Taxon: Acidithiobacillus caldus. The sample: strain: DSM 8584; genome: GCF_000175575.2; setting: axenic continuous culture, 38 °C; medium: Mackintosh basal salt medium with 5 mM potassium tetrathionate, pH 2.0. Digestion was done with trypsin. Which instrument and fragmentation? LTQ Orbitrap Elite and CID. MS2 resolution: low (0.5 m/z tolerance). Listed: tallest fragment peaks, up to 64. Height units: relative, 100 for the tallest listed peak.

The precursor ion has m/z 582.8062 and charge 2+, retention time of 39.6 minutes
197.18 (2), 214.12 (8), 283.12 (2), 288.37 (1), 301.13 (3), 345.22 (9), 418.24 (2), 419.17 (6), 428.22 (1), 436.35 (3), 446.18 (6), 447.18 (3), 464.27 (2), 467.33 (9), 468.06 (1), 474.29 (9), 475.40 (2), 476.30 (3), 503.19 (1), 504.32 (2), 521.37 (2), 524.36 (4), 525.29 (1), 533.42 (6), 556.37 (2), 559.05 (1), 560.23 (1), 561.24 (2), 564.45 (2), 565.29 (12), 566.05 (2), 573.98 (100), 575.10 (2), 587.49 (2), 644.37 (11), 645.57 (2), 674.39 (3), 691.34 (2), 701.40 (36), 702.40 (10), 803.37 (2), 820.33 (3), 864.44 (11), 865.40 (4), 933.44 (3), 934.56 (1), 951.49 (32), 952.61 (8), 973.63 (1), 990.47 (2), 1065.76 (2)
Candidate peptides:
- VNSYGGIEGLR (0.99)
Formula: C50H81N15O17
Error: +3.7 ppm
Intensity explained: 86%
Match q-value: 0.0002
Species: Acidithiobacillus caldus
Observed mass: 1163.598 Da
Stretches of unproven order: G9-L10
Peak annotations: 345.22 is y3, 474.29 is y4, 587.49 is y5, 644.37 is y6, 701.40 is y7, 864.44 is y8, 951.49 is y9, 476.30 is y9^2, 533.42 is y10^2, 214.12 is b2, 301.13 is b3, 464.27 is b4, 691.34 is b7, 820.33 is b8, 990.47 is b10, 933.44 is y9-H2O, 467.33 is y9-H2O^2, 524.36 is y10-H2O^2, 197.18 is b2-NH3, 446.18 is b4-H2O, 561.24 is b6-NH3, 674.39 is b7-NH3, 803.37 is b8-NH3, 436.35 is a4, 573.98 is precursor-H2O^2, 475.40 is y4 isotope, 645.57 is y6 isotope, 702.40 is y7 isotope, 865.40 is y8 isotope, 934.56 is y9-H2O isotope, 952.61 is y9 isotope